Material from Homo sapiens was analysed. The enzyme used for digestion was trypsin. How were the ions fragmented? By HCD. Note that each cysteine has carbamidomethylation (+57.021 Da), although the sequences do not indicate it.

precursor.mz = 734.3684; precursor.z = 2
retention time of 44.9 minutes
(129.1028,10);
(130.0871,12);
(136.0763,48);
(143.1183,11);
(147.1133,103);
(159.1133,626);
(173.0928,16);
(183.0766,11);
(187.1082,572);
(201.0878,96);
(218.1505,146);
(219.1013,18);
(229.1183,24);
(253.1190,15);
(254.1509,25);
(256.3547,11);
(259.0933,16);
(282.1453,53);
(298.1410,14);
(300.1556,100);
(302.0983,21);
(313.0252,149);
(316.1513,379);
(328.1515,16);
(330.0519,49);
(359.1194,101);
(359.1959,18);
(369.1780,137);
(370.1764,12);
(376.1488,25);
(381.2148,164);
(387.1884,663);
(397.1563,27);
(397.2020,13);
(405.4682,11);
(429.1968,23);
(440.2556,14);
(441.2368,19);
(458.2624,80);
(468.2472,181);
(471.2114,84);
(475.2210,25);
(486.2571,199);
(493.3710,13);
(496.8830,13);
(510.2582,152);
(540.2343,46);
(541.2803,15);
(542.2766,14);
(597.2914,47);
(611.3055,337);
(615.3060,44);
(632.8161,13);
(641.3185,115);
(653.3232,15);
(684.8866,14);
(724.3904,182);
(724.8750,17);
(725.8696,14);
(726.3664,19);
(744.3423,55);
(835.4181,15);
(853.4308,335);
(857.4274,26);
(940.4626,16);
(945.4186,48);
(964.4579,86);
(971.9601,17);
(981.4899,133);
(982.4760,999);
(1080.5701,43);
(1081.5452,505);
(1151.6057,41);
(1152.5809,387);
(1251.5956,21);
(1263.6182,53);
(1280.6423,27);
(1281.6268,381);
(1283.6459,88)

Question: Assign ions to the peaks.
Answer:
147.11 → y1 +K
218.15 → y2 +A
381.21 → y3 +Y
510.26 → y4 +E
611.31 → y5 +T
724.39 → y6 +I
853.43 → y7 +E
982.48 → y8 +Q[Deamidated]
1081.55 → y9 +V
541.28 → y9²⁺
1152.58 → y10 +A
1281.63 → y11 +E
641.32 → y11²⁺
187.11 → b2 +SV
316.15 → b3 +E
387.19 → b4 +A
486.26 → b5 +V
615.31 → b6 +Q[Deamidated]
744.34 → b7 +E
857.43 → b8 +I
129.10 → y1-H2O
130.09 → y1-NH3
835.42 → y7-H2O
964.46 → y8-H2O
1263.62 → y11-H2O
298.14 → b3-H2O
369.18 → b4-H2O
468.25 → b5-H2O
597.29 → b6-H2O
940.46 → b9-H2O
159.11 → a2
359.20 → a4
458.26 → a5
173.09 → int EA-CO
183.08 → int EA-H2O
201.09 → int EA
229.12 → int VE
259.09 → int Q[Deamidated]E
282.15 → int VEA-H2O
300.16 → int VEA
429.20 → int EAVQ[Deamidated]
136.08 → imm(Y)

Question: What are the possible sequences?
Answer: SVEAVQ[Deamidated]EITEYAK [0.99]

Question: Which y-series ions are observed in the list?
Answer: y1, y2, y3, y4, y5, y6, y7, y8, y9, y10 and y11.

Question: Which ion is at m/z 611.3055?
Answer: That's y5 at m/z 611.3055, in other words the last 5 residues (TEYAK), charge 1+.